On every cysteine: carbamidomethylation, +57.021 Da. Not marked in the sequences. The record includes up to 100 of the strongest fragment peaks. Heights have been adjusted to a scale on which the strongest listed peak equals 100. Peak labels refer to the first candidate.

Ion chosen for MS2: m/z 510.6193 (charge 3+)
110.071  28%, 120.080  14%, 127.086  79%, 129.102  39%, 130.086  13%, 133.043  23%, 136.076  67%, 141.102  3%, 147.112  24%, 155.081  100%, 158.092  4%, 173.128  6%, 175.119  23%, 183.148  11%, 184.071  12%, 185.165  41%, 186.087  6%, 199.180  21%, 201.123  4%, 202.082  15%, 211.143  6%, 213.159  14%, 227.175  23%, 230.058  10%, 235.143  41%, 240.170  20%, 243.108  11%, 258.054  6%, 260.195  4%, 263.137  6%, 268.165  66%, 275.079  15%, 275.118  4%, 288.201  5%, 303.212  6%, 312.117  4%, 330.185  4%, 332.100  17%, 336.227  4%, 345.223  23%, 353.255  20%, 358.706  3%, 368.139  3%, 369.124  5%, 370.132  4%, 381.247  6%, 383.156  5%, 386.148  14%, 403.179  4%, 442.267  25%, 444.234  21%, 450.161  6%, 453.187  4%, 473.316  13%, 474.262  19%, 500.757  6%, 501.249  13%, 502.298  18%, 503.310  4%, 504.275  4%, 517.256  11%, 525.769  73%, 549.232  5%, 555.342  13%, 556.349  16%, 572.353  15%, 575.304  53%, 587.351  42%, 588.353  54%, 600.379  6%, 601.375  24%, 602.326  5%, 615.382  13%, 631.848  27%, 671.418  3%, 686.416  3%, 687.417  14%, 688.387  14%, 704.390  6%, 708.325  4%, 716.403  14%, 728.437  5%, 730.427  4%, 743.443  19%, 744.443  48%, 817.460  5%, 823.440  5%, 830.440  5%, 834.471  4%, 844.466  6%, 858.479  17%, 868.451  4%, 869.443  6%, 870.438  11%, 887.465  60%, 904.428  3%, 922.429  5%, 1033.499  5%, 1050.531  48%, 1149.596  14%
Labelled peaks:
ion	m/z
y1	147.112
y2	303.212
y4	473.316
y5	601.375
y6	716.403
y6^2	358.706
y7	830.440
y8	887.465
y8^2	444.234
y9	1050.531
y9^2	525.769
y10	1149.596
y10^2	575.304
y11^2	631.848
y12^2	688.387
b2	155.081
b3	268.165
b4	381.247
y1-18	129.102
y1-17	130.086
y8-17	870.438
y9-17	1033.499
y9-17^2	517.256
a2	127.086
a3	240.170
a4	353.255
internal QG-28	158.092
internal PL-28	183.148
internal IV-28	185.165
internal QG	186.087
internal LI-28	199.180
internal PL	211.143
internal IV	213.159
internal LI	227.175
internal VY-28	235.143
internal VY	263.137
internal YGND	450.161
Imm-Y	136.076
Hits:
1) GPLIVYGNDQGIRK, probability 0.99
Calculated monoisotopic mass: 1528.8362 Da
Error: -0.1 ppm
Share of listed intensity explained: 59%
Bond coverage: 11 of 13
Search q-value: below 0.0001
From protein: Large ribosomal subunit protein uL4 C-terminal domain-containing protein (100114585, A0A7M7G9F4)
Protein positions: 208-221
Taxon: Nasonia vitripennis
Precursor neutral mass: 1528.836 Da
Order not shown by the fragments: G1-P2, G11-I12

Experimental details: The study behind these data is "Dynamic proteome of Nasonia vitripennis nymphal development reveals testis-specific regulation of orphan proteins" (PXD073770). The sample was obtained from Nasonia vitripennis. Digestion was done with trypsin. Data acquired on Q Exactive HF.